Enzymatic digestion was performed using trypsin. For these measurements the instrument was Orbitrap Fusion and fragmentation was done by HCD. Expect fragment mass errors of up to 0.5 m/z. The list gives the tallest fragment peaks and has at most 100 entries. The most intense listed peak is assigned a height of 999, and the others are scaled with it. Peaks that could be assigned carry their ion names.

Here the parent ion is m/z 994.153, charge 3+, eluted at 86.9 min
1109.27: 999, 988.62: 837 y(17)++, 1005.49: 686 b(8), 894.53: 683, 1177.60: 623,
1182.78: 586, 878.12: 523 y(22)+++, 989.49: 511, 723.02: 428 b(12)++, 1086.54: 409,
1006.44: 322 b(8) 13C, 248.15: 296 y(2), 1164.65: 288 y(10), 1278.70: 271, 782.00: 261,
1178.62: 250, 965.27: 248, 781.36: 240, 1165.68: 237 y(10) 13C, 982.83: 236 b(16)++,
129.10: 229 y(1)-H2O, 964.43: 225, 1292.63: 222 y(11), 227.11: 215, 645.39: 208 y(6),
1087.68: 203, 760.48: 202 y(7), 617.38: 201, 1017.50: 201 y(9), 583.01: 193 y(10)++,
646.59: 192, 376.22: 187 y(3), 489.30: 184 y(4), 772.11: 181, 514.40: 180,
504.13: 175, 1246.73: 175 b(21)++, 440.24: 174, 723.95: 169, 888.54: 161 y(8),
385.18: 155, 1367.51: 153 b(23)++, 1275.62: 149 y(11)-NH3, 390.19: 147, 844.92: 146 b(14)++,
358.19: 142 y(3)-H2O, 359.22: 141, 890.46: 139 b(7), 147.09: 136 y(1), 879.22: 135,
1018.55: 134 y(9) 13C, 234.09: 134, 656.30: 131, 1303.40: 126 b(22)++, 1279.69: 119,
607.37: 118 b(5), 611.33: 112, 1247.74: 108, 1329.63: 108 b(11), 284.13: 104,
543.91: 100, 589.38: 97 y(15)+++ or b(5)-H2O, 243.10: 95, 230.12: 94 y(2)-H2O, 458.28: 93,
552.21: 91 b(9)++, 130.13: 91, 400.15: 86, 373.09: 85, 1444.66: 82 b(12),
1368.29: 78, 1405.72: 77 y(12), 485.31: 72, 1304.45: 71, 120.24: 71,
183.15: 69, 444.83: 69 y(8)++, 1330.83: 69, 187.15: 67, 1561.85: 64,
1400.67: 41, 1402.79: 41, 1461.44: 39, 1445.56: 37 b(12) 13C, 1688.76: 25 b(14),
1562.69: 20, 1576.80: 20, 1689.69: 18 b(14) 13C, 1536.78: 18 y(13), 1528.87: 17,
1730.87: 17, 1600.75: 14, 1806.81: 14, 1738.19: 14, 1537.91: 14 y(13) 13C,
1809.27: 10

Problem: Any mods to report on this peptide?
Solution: No, none.

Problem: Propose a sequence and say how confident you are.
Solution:
1. FSDTRPWDPLNDMIQFEKDGVIQTK, almost certain